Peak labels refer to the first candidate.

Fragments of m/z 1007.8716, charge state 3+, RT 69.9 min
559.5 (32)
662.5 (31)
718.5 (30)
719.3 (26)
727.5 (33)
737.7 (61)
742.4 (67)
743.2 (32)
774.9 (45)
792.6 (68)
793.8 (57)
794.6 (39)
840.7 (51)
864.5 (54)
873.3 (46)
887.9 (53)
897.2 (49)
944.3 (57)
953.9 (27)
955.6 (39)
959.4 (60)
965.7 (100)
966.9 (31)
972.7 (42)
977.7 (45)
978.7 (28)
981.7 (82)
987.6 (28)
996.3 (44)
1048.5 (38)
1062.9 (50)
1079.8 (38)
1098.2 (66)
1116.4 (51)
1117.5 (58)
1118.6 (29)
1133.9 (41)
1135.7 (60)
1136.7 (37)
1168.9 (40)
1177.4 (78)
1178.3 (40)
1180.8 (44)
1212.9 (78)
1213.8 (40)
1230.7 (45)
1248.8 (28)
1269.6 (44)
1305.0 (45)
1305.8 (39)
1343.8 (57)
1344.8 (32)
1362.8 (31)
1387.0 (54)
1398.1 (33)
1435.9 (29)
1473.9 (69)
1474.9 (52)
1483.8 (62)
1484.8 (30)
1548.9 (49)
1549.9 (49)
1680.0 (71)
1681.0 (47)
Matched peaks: y5 = 662.5; y7 +SD = 864.5; y8 +L = 977.7; y9 +A = 1048.5; y10 +S = 1135.7; y11 +L = 1248.8; y14 +PGA = 1473.9; y18(2+) = 965.7; y20(2+) +GH = 1062.9; y21(2+) +A = 1098.2; y22(2+) +A = 1133.9; y23(2+) +S = 1177.4; y24(2+) +A = 1212.9; y25(2+) +L = 1269.6; y26(2+) +A = 1305.0; y28(2+) +AD = 1398.1; b11 = 955.6; b15 = 1435.9; b15(2+) = 718.5; b16 +L = 1548.9; b16(2+) = 774.9; b19(2+) +PGA = 887.9; b20(2+) +L = 944.3; b21(2+) +S = 987.6; b23(2+) +AL = 1079.8; b25(2+) +SD = 1180.8; y8 M+1 = 978.7; y10 M+1 = 1136.7; y14 M+1 = 1474.9; b16 M+1 = 1549.9
Best candidate: KVADALASAAGHLDDLPGALSALSDLHAH(cam)K
Certainty: toss-up, 40%
Alternative assignments: KVADALASAAGHLDDLPGALSALSDLH(cam)AHK (long shot, 30%)
Neutral mass: 3020.593 Da

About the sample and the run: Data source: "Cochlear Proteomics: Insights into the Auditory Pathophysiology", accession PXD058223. Sample from Mus musculus. Cochlear proteomes of adult mice with normal hearing and with noise-induced hearing loss (after 130 dB SPL white noise) were compared, with neonatal mice as a third group. The aim was to find proteins and pathways linked to hearing loss and regeneration. Sample conditions: strain: BALB/c; material: cochlea. Protease: trypsin. MS instrument: LTQ Orbitrap Velos | fragmentation: CID. Fragment m/z values are accurate only to about 0.5.